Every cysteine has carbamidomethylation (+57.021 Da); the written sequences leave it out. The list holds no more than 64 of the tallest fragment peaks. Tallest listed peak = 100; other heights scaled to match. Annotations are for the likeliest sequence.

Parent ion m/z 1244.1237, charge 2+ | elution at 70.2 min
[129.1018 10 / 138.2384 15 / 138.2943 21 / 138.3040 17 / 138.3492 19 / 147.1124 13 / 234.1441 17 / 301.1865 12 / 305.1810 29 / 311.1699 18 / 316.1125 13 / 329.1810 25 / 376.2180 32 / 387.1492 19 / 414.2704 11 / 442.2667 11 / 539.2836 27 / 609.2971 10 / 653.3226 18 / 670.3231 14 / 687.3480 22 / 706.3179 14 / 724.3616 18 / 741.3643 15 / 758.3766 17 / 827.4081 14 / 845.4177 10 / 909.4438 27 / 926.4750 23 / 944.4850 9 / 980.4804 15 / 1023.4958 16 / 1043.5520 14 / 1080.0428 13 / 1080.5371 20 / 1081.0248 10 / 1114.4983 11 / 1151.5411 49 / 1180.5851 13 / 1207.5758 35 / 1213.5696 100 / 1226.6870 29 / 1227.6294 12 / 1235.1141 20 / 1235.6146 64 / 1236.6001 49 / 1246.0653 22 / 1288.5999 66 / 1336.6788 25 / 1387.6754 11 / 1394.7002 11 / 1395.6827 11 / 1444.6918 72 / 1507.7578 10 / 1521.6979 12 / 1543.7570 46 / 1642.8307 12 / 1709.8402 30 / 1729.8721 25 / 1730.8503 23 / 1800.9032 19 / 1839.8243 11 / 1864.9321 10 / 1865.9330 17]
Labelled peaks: 147.1124: y1 +K, 234.1441: y2 +S, 305.1810: y3 +A, 376.2180: y4 +A, 539.2836: y5 +Y, 653.3226: y6 +N, 724.3616: y7 +A, 909.4438: y9 +GQ, 980.4804: y10 +A, 1151.5411: y12 +GN, 1288.5999: y13 +H, 1387.6754: y14 +V, 1444.6918: y15 +G, 1543.7570: y16 +V, 1642.8307: y17 +V, 1729.8721: y18 +S, 1800.9032: y19 +A, 1023.4958: y21^2+ +NM, 1080.0428: y22^2+ +I, 329.1810: b4, 442.2667: b5 +I, 687.3480: b7 +NM, 758.3766: b8 +A, 845.4177: b9 +S, 944.4850: b10 +V, 1043.5520: b11 +V, 1507.7578: b16, 129.1018: y1-H2O, 311.1699: b4-H2O, 670.3231: b7-NH3, 741.3643: b8-NH3, 827.4081: b9-H2O, 926.4750: b10-H2O, 301.1865: a4, 414.2704: a5, 1235.1141: p-H2O^2+, 1235.6146: p-NH3^2+, 1080.5371: y22^2+ isotope
Top candidate: AGSIINMASVVGVHGNAGQANYAASK 99%
Elemental formula: C105H171N33O35S

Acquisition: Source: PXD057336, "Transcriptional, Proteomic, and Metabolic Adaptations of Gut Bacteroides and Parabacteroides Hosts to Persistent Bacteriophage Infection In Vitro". The sample was digested using trypsin. Fragmentation was carried out by HCD, with Orbitrap Exploris 480 as the instrument.